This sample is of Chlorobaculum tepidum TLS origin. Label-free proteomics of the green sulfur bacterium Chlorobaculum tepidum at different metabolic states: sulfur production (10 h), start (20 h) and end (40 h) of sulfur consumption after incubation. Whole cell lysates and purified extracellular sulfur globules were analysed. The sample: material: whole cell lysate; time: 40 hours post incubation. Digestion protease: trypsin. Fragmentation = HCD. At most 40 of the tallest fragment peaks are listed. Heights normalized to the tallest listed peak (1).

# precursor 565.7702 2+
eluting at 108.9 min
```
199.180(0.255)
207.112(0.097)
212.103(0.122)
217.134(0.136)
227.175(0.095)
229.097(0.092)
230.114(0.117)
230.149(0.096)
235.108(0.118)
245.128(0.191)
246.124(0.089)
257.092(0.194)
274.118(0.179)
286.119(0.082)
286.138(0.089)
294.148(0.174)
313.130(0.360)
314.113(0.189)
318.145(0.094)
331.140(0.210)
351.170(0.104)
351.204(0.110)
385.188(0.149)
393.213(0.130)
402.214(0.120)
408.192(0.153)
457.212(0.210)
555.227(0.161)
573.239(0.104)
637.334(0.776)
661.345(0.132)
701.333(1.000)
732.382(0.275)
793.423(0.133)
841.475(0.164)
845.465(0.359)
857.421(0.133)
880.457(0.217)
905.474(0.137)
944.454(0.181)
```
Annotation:
| m/z | ion |
|---|---|
| 294.148 | y2 +M(+15.99)K |
| 457.212 | y3 +Y |
| 701.333 | y5 +PF |
| 351.170 | y5^2 |
| 857.421 | y7 +GV |
| 944.454 | y8 +S |
| 274.118 | b2 +WS |
| 331.140 | b3 +G |
| 230.149 | y2-CH4SO |
| 393.213 | y3-CH4SO |
| 637.334 | y5-CH4SO |
| 793.423 | y7-CH4SO |
| 880.457 | y8-CH4SO |
| 313.130 | b3-H2O |
| 246.124 | a2 |
| 408.192 | int(PFY) |
| 555.227 | int(PFYM(+15.99)) |
Top hit: WSGVPFYM(+15.99)K
Estimated probability: 0.99
Competing matches: -
Molecular formula: C55H75N11O13S; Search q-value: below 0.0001; From protein: Glucose-6-phosphate 1-dehydrogenase (zwf, Q8KBB6); Residues whose order the peaks leave open: P5-F6, M8-K9